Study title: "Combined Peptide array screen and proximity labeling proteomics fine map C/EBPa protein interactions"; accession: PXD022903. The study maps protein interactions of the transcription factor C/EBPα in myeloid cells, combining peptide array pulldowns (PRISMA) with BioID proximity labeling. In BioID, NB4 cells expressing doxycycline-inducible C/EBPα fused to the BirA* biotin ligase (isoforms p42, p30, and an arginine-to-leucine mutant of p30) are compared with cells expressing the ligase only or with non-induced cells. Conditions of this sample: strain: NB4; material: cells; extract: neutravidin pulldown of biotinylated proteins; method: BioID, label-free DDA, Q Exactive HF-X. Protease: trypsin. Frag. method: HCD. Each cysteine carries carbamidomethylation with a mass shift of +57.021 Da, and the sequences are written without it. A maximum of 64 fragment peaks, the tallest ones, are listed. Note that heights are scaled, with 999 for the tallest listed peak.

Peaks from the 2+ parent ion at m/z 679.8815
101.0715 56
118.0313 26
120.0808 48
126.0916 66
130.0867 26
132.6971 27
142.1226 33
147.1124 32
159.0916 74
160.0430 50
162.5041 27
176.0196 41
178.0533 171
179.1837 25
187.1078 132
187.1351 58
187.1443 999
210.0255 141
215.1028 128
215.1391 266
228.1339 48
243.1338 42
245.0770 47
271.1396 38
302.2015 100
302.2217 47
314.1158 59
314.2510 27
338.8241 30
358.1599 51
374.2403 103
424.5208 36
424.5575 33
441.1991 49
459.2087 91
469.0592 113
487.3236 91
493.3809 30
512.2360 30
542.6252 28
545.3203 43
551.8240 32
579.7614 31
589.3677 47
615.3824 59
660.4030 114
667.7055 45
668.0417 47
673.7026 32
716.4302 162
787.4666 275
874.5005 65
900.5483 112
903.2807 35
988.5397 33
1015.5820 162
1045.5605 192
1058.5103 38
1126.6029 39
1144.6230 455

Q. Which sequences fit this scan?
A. TIEDLATQLNLK 0.99

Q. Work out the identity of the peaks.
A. a2 at 187.1443, y10 at 1144.6230, y7 at 787.4666, b2 at 215.1391, y9 at 1015.5820, y6 at 716.4302, y8 at 900.5483, y3 at 374.2403, y4 at 487.3236, b4 at 459.2087, y5 at 615.3824, imm Q at 101.0715, internal IED at 358.1599, b4-H2O at 441.1991, internal LN at 228.1339, internal ED at 245.0770, internal IE at 243.1338, y10-H2O at 1126.6029, y1 at 147.1124, y1-NH3 at 130.0867

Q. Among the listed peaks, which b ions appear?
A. b2 and b4.

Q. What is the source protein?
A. Homeobox protein cut-like 1 (CUX1, P39880), residues 1273 to 1284.